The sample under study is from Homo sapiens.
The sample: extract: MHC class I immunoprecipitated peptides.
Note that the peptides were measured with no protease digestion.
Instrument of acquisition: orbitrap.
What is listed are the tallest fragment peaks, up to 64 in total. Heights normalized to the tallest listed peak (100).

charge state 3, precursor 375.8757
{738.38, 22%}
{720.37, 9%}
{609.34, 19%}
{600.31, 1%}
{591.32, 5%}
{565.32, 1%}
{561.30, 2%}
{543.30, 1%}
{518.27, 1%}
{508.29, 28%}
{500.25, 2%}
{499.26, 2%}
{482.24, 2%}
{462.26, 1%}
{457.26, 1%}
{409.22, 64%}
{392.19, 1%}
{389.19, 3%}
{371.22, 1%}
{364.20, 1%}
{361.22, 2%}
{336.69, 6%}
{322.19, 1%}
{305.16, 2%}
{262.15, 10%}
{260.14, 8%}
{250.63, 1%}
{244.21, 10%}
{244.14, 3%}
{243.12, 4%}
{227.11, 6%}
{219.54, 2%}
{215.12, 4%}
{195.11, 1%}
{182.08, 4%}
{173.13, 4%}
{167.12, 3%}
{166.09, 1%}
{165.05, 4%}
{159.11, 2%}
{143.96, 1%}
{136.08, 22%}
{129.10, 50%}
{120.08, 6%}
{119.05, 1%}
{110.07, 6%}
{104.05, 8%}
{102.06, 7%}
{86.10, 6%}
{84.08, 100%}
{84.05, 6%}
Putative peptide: KMKETVSRF
ID confidence: confident
Molecular formula: C49H84N14O14S
Precursor error: +3.6 ppm
Cleavages seen: 8 of 8
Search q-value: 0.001
Protein match: Sodium channel and clathrin linker 1 (SCLT1, Q96NL6)
Protein positions: 363-371
Species: Homo sapiens
Measured neutral mass: 1124.605 Da
Ions assigned:
166.09	y1
322.19	y2
409.22	y3
508.29	y4
609.34	y5
738.38	y6
499.26	y8++
260.14	b2
305.16	y2-NH3
392.19	y3-NH3
591.32	y5-H2O
720.37	y6-H2O
243.12	b2-NH3
371.22	b3-NH3
500.25	b4-NH3
250.63	b4-NH3++
600.31	b5-H2O
244.14	internal SR
389.19	internal MKE
84.05	immonium E-H2O
84.08	immonium K-NH3
102.06	immonium E
104.05	immonium M
120.08	immonium F